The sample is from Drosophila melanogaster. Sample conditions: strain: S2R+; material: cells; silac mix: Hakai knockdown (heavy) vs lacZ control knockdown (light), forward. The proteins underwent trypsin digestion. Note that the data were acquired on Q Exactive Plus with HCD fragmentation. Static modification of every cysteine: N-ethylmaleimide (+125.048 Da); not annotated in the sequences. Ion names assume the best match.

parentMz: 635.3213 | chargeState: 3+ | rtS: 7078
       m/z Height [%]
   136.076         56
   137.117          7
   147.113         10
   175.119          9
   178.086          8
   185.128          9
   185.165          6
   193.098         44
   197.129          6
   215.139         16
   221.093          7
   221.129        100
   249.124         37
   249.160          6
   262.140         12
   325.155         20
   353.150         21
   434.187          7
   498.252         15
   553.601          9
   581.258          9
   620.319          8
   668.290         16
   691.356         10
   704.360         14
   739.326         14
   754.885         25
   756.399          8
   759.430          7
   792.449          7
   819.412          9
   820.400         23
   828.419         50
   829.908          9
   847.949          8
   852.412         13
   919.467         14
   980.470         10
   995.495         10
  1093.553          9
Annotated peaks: 147.113 y1, 262.140 y2, 434.187 y4, 581.258 y5, 668.290 y6, 739.326 y7, 852.412 y8, 980.470 y9, 1093.553 y10, 704.360 y13++, 754.885 y14++, 828.419 y15++, 249.124 b2, 819.412 y15-H2O++, 221.129 a2, 185.128 internal-LA
Peptide: TFFTADKLQLASFGDDK 99%
Modified residues: none | Molecular formula: C87H130N20O28 | Calculated mass: 1902.9363 Da | Precursor mass error: +3.0 ppm | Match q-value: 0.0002 | Neutral mass: 1902.942 Da | Residues whose order the peaks leave open: T1-F2, A5-K7, G14-D15